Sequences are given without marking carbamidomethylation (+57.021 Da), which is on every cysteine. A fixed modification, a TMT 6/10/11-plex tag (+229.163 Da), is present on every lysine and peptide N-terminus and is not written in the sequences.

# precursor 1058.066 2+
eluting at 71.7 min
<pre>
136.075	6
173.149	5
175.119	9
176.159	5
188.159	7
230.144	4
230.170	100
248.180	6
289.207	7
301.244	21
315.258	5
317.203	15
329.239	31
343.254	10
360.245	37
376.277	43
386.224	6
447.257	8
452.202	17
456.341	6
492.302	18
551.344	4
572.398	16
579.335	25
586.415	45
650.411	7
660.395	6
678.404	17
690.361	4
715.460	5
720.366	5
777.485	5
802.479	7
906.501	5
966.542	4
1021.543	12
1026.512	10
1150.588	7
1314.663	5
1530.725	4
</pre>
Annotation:
  376.28 y1
  586.42 y3
  715.46 y4
  329.24 b1
  492.30 b2
  579.34 b3
  678.40 b4
  1021.54 b7
  1150.59 b8
  660.40 b4-H2O
  301.24 a1
  551.34 a3
  650.41 a4
  136.08 Y immonium
  230.17 intact tag
Proposed sequence: VYSVVEDEYSEPLK
Est. probability: 0.99
Modifications: only the fixed ones
Formula: C91[13C]8H153N17[15N]2O31
Intensity explained: 62%

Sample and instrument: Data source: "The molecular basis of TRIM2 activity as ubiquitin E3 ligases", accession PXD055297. The study's record names Homo sapiens and Mus musculus. The sample: method: TMT isobaric labelling, high pH reversed-phase fractionation, nanoLC-MS/MS DDA; fraction: fraction 10. Protease: trypsin. Note that fragmentation was by HCD.